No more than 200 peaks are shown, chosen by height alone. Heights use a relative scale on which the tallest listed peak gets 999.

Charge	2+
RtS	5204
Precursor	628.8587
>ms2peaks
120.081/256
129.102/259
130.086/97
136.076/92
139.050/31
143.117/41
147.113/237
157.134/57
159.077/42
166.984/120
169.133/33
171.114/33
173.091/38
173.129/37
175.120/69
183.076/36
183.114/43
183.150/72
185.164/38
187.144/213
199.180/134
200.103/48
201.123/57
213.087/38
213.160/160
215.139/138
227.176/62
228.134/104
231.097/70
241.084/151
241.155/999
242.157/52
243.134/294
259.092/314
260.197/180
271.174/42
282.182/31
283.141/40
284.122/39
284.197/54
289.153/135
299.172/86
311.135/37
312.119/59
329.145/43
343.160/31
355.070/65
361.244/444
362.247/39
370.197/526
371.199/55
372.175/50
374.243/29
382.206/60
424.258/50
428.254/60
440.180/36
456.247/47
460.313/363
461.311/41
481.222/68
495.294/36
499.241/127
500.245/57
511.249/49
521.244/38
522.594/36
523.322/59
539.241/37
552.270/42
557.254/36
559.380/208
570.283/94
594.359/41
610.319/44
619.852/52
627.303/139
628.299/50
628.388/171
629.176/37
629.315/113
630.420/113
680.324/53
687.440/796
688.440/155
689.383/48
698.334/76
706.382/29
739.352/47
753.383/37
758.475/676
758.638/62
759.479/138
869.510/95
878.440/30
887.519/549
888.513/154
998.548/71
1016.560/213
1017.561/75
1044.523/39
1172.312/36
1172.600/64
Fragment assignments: 147.113: y1 +K, 260.197: y2 +L, 361.244: y3 +T, 460.313: y4 +V, 559.380: y5 +V, 687.440: y7 +GA, 758.475: y8 +A, 887.519: y9 +E, 1016.560: y10 +E, 241.155: b2 +[Formyl]-VL, 370.197: b3 +E, 499.241: b4 +E, 570.283: b5 +A, 698.334: b7 +GA, 129.102: y1-H2O, 130.086: y1-NH3, 869.510: y9-H2O, 998.548: y10-H2O, 552.270: b5-H2O, 680.324: b7-H2O, 213.160: a2, 619.852: parent-H2O++, 143.117: int(AV-CO), 171.114: int(AV), 173.129: int(VT-CO), 183.114: int(VT-H2O), 187.144: int(TL-CO), 200.103: int(AGA), 201.123: int(VT), 215.139: int(TL), 228.134: int(GAV), 231.097: int(EE-CO), 243.134: int(LE), 259.092: int(EE), 299.172: int(AGAV), 329.145: int(EAGA), 372.175: int(LEE), 242.157: b2 isotope, 362.247: y3 isotope, 371.199: b3 isotope, 500.245: b4 isotope, 688.440: y7 isotope, 759.479: y8 isotope, 1017.561: y10 isotope
Candidate peptides:
#1 [Formyl]-VLEEAGAVVTLK: probable, 85%
#2 something else: unlikely, 15%
Backbone bonds with an ion: 9 of 11 | Observed mass: 1255.703 Da

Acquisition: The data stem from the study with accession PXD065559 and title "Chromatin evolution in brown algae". Sample conditions: organism: Undaria pinnatifida; medium: Provasoli enriched seawater; extract: acid-extracted histones, in-gel trypsin digest; method: Orbitrap Astral, data-dependent acquisition. The protein sample was treated with trypsin for digestion. Ion dissociation was performed by HCD.